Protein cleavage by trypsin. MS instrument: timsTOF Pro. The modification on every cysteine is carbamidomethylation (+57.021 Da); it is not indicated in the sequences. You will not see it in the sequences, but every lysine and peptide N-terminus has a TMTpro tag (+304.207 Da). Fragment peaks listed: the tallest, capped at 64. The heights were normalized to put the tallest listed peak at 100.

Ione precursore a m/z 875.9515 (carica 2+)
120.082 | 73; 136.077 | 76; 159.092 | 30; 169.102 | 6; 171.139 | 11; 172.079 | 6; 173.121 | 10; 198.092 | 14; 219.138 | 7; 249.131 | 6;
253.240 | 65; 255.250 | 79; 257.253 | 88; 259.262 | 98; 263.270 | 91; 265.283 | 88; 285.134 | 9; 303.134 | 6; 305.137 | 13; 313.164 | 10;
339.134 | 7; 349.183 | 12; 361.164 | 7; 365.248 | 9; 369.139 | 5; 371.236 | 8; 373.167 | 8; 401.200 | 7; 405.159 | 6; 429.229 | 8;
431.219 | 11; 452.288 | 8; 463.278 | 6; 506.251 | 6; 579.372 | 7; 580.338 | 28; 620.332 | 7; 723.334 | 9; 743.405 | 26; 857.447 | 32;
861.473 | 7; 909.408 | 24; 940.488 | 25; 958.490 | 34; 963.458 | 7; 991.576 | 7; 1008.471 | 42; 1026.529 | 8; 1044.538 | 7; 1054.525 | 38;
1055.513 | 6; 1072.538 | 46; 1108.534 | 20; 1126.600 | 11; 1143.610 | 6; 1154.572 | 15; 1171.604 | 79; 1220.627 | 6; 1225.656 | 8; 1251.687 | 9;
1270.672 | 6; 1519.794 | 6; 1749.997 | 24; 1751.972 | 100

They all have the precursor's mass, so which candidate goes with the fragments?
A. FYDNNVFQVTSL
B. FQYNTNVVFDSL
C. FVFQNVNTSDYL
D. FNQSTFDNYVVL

B: FQYNTNVVFDSL. Matches among the b and y ions: 2 for A, 8 for B, 1 for C and 1 for D.

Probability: 99%
Peak identities: F immonium = 120.082; Y immonium = 136.077; b1 = 452.288; b2 = 580.338; b3 = 743.405; b4 = 857.447; b5-H2O = 940.488; b5 = 958.490; a6 = 1044.538; b6-H2O = 1054.525; b6-NH3 = 1055.513; b6 = 1072.538; a7 = 1143.610; b7-NH3 = 1154.572; b7 = 1171.604; b8 = 1270.672